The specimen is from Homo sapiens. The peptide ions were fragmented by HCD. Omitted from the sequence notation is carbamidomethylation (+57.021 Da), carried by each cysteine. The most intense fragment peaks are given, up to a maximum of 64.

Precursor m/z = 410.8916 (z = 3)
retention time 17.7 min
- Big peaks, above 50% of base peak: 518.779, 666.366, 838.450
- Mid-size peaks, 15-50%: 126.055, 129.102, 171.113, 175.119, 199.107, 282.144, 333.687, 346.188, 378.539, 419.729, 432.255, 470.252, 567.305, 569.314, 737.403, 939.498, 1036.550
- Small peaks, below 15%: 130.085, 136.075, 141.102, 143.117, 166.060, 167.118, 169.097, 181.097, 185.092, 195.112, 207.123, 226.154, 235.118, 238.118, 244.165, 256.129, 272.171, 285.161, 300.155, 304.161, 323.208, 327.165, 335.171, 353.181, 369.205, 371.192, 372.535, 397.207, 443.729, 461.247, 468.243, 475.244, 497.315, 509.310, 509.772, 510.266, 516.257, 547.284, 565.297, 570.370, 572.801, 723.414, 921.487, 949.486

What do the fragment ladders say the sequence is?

A neutral mass of 1229.653 Da follows from the precursor at m/z 410.8916 with charge 3+.

The y series is read from the C-terminus and starts from water plus a proton (19.018):
y1 175.119: +156.101 = R
y2 304.161: +129.042 = E
y3 432.255: +128.094 = K
y4 569.314: +137.059 = H
y5 666.366: +97.052 = P
y6 737.403: +71.037 = A
y7 838.450: +101.047 = T
y8 939.498: +101.048 = T
y9 1036.550: +97.052 = P
Spacing between the final y ion and MH+: 194.11 = maybe P + P

b series (read from the N-terminus; start 1.007, a proton):
b2 195.112: +194.105 = maybe P + P
b? 565.297: +370.185 = a gap, left open

Sequence with mass gaps: <gap 194.105>PTTAPHKER.

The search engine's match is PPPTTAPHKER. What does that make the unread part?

194.105 = PP (calculated 194.106)
Its calculated mass is 1229.652 Da, and the precursor gives 1229.653.

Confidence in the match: very strong, 99%
Fragment ions: y1 +R = 175.119, y2 +E = 304.161, y3 +K = 432.255, y4 +H = 569.314, y4++ = 285.161, y5 +P = 666.366, y5++ = 333.687, y6 +A = 737.403, y6++ = 369.205, y7 +T = 838.450, y7++ = 419.729, y8 +T = 939.498, y8++ = 470.252, y9 +P = 1036.550, y9++ = 518.779, y9+++ = 346.188, y10++ +P = 567.305, y10+++ = 378.539, b2 +PP = 195.112, b6 = 565.297, y8-H2O = 921.487, y8-H2O++ = 461.247, y9-H2O++ = 509.772, y9-NH3++ = 510.266, b6-H2O = 547.284, a2 = 167.118, int. AP-CO = 141.102, int. AP = 169.097, int. PT-CO = 171.113, int. PT-H2O = 181.097, int. PT = 199.107, int. PH-CO = 207.123, int. PH = 235.118, int. PTT-H2O = 282.144, int. PTT = 300.155, int. PTTA = 371.192, int. PPTT = 397.207, int. PPTTA = 468.243